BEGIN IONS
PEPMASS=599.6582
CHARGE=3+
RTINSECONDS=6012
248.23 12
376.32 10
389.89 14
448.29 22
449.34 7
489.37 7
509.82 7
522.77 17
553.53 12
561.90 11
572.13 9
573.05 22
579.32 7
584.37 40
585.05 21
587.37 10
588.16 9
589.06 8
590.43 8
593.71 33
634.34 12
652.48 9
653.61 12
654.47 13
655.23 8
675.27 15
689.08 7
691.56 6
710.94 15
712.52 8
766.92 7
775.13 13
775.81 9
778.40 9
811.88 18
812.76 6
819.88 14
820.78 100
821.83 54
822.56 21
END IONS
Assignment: QFFVAVEREEWK[+229.1629] (likely, 80%)
Measured neutral mass: 1795.953 Da
Assignments: 820.78 = y4, 593.71 = b5, 522.77 = b4, 553.53 = y6²⁺, 691.56 = y3

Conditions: The sample originates from Mus musculus. Experimental condition: strain: RAW 264.7; material: macrophage cells; extract: streptavidin enrichment of probe-crosslinked proteins. The protease here was trypsin. Fragmented using CID. Fragment tolerance: 0.5 m/z.